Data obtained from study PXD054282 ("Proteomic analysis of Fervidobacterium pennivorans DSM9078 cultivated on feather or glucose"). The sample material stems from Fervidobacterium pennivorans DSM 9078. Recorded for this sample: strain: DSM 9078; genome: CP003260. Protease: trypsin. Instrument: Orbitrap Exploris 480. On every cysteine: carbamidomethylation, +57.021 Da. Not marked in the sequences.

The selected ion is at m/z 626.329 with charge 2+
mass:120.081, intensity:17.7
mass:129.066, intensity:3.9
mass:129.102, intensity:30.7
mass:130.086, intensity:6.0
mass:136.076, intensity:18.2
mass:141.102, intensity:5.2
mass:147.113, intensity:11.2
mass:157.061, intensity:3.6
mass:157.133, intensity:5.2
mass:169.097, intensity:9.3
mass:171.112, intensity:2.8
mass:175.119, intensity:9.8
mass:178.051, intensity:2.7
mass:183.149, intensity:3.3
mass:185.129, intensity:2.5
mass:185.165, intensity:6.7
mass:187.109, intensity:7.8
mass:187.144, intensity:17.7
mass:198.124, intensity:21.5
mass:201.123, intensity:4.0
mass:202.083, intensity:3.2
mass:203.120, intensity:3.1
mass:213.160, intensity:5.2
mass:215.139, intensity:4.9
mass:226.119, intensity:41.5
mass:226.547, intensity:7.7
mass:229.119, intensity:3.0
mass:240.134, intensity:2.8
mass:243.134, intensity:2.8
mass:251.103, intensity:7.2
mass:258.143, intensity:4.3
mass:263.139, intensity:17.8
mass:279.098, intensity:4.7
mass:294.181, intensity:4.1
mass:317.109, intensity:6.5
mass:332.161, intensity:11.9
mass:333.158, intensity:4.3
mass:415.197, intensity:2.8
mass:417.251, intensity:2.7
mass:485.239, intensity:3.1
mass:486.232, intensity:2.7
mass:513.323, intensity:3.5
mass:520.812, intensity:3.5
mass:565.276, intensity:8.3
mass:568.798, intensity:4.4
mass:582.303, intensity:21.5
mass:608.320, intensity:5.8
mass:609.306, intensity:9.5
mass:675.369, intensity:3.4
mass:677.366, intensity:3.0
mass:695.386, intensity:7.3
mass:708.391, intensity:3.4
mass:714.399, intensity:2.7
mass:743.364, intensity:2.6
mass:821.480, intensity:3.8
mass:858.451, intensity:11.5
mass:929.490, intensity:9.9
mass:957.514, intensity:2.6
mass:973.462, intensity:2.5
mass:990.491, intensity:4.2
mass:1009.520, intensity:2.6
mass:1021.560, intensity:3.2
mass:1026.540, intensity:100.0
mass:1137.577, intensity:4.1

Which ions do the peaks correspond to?
ion	m/z
y1	175.119
y4	582.303
y5	695.386
y6	858.451
y7	929.490
y8	1026.540
b2	226.119
y4-NH3	565.276
y8-NH3	1009.520
y9-NH3	1137.577
a2	198.124
int PA-CO	141.102
int PA	169.097
int PAY	332.161
immonium F	120.081
immonium Y	136.076

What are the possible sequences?
PQPAYIPYFR, 99%

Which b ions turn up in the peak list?
b2.